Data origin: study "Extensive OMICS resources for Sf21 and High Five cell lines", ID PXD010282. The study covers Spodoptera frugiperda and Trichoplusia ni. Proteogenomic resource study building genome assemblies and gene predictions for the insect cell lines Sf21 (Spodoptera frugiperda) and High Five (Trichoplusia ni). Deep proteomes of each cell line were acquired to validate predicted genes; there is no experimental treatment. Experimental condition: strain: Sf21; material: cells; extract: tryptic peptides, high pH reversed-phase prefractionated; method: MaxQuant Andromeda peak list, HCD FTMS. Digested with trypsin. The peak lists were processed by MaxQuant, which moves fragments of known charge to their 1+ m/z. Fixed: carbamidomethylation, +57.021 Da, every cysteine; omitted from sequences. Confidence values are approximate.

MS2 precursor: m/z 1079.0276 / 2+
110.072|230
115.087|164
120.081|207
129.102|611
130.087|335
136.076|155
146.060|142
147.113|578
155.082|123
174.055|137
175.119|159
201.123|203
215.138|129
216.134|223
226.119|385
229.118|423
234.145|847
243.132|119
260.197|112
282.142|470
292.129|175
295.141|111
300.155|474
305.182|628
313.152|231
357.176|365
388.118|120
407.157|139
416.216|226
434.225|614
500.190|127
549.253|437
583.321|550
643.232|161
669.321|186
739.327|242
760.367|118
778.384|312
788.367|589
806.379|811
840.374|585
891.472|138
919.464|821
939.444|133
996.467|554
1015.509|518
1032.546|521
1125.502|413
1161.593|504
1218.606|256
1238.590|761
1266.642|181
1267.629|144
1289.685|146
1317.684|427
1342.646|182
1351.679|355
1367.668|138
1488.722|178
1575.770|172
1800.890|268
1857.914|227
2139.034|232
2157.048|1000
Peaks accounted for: 147.113 is y1 +K; 234.145 is y2 +S; 305.182 is y3 +A; 434.225 is y4 +E; 549.253 is y5 +D; 201.123 is b2 +IS; 778.384 is b8; 891.472 is b9 +I; 1289.685 is b13; 129.102 is y1-H2O; 130.087 is y1-NH3; 216.134 is y2-H2O; 416.216 is y4-H2O; 760.367 is b8-H2O; 2157.048 is prec; 226.119 is internal AGP; 295.141 is internal PQS-H2O; 300.155 is internal LEG; 313.152 is internal PQS; 110.072 is Imm-H
What it could be:
* ISAGPQSHILEGVTW[+31.9898]DEASK (prob. 0.40)
Measured neutral mass: 2156.041 Da